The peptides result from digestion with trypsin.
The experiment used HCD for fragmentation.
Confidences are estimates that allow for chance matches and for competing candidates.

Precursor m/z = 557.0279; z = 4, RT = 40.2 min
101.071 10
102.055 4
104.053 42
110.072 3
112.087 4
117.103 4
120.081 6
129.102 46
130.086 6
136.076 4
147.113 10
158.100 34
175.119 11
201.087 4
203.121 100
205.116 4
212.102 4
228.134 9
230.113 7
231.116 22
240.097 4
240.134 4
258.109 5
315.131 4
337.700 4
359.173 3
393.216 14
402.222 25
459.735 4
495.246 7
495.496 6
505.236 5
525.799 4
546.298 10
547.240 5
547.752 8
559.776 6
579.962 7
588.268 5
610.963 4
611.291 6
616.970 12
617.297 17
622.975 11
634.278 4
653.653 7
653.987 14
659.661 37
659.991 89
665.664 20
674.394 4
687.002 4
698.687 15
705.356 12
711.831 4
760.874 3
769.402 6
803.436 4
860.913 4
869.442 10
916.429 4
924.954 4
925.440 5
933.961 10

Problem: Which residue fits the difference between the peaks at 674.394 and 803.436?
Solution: It works out to 129.042, which fits glutamate (E) (residue mass 129.043).

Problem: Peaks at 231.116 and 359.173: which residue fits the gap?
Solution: The peaks are 128.057 apart, matching glutamine (Q) with residue mass 128.059.

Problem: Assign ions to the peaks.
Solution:
immonium Q 101.071
immonium E 102.055
immonium M 104.053
immonium R-17 112.087
y(1)-18 129.102
y(1)-17 130.086
immonium Y 136.076
y(1) 147.113
internal-EA 201.087
a(2) 203.121
internal-VQ 228.134
internal-QE-28 230.113
b(2) 231.116
internal-QE-18 240.097
internal-QE 258.109
y(5)^2 337.700
b(3) 359.173
y(6)-18^2 393.216
y(6)^2 402.222
y(7)^2 459.735
y(4) 546.298
y(9)^2 559.776
y(14)^3 579.962
y(15)^3 622.975
y(16)^3 665.664
y(5) 674.394
y(17)^3 698.687
y(11)^2 705.356
b(12)^2 711.831
y(12)^2 769.402
y(6) 803.436
y(14)^2 869.442
y(15)-18^2 924.954
y(15)^2 933.961

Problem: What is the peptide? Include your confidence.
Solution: MVQEAEKYKAEDEKQRDK
Match confidence: 0.99

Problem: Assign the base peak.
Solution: You are looking at a(2) at m/z 203.121, which corresponds to the first 2 residues (MV), charge 1+, minus CO.

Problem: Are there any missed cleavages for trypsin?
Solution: Yes; the enzyme missed 4, after K7, K9, K14 and R16.